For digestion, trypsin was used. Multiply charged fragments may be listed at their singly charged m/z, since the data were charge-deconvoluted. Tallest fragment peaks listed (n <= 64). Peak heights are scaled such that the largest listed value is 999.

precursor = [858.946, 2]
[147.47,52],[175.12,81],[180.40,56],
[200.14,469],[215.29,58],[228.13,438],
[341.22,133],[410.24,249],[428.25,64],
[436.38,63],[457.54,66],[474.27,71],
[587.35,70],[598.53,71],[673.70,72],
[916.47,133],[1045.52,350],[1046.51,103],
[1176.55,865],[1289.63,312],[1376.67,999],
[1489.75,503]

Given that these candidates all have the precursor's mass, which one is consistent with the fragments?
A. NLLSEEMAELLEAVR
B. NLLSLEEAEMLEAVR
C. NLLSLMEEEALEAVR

C.

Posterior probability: 99%
Annotated peaks: 1376.67 = y12, 1176.55 = y10, 1489.75 = y13, 200.14 = a2, 228.13 = b2, 1045.52 = y9, 1289.63 = y11, 410.24 = b4-H2O, 341.22 = b3, 916.47 = y8, 175.12 = y1, 474.27 = y4, 587.35 = y5, 428.25 = b4